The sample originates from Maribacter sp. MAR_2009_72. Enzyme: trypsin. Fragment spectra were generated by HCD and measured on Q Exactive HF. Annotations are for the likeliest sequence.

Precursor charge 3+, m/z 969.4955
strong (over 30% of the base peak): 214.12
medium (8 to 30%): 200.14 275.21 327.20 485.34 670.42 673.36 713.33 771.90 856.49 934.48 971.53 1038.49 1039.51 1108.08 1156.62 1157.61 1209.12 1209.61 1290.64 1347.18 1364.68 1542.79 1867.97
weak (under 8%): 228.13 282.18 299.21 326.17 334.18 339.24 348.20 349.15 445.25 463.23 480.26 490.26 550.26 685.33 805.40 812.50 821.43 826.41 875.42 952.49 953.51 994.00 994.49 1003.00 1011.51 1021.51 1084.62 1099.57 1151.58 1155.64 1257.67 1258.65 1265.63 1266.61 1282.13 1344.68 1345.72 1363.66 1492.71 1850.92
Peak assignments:
ion	m/z
y2	275.21
y4	485.34
y6	670.42
y8	856.49
y10	1156.62
y11	1257.67
y12	1344.68
y14	1542.79
y14^2	771.90
y15^2	821.43
y17	1867.97
y17^2	934.48
y18^2	1003.00
y20^2	1108.08
y22^2	1209.12
y23^2	1290.64
y24^2	1347.18
b2	214.12
b3	327.20
b4	490.26
b9	1039.51
b11	1265.63
b12	1364.68
y9-NH3	953.51
y17-NH3	1850.92
y18-H2O^2	994.00
y18-NH3^2	994.49
y20-NH3^2	1099.57
y23-NH3^2	1282.13
b9-H2O	1021.51
a3	299.21
int. NI-CO	200.14
int. NI	228.13
int. DPL	326.17
int. PIK	339.24
int. PLH	348.20
int. DPLH	463.23
int. PLHPEV	673.36
y22^2 isotope	1209.61
Best hit: VNIYSDPLHPEVPTSTWNGEGQPIKK
Probability correct: 0.99
Calculated mass: 2905.4610 Da
Error: +1.3 ppm
Matched intensity: 80%
Cleavages seen: 15 of 25
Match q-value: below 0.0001
Residues the ladder does not order: V1-N2, S5-D6, P7-L8, P10-E11, P13-T14, W17-N18, G19-E20, G21-Q22, P23-I24